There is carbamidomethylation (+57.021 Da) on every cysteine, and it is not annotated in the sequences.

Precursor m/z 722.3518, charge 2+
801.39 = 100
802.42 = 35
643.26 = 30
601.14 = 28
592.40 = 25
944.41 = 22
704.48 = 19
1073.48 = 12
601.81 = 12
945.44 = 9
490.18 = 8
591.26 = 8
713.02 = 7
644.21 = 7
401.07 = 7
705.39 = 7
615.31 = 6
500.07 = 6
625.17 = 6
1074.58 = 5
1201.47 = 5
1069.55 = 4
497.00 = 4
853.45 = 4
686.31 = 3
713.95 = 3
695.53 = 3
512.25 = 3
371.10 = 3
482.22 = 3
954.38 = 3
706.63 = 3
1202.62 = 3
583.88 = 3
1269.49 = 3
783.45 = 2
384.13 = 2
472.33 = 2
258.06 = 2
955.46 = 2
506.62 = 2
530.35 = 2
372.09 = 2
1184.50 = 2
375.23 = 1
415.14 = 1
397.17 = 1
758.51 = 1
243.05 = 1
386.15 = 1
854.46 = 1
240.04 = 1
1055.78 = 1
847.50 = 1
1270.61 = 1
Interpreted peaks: [(490.18, "y(4)"), (591.26, "y(5)"), (704.48, "y(6)"), (801.39, "y(7)"), (944.41, "y(8)"), (1073.48, "y(9)"), (1201.47, "y(10)"), (601.14, "y(10)++"), (371.10, "b(3)"), (500.07, "b(4)"), (643.26, "b(5)"), (853.45, "b(7)"), (954.38, "b(8)"), (1069.55, "b(9)"), (1269.49, "b(11)"), (686.31, "y(6)-H2O"), (783.45, "y(7)-H2O"), (592.40, "y(10)-H2O++"), (482.22, "b(4)-H2O"), (625.17, "b(5)-H2O"), (615.31, "a(5)"), (644.21, "b(5) iso1"), (705.39, "y(6) iso1"), (802.42, "y(7) iso1"), (854.46, "b(7) iso1"), (945.44, "y(8) iso1"), (955.46, "b(8) iso1"), (1074.58, "y(9) iso1"), (1202.62, "y(10) iso1"), (1270.61, "b(11) iso1")]
Candidate: LEQEE[Methyl]PLTDAER (90%)
Calculated mass: 1442.6889 Da
Precursor mass error: +0.1 ppm
Share of listed intensity explained: 84%
Bonds covered: 9 of 11
Taxon: Homo sapiens
Precursor neutral mass: 1442.689 Da

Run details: The sample was sourced from Homo sapiens. Experimental condition: strain: MCF-7; material: cells; extract: immunoprecipitate, in-gel trypsin digest. The enzyme used for digestion was trypsin. Fragment masses are of low resolution, good to about 0.5 m/z.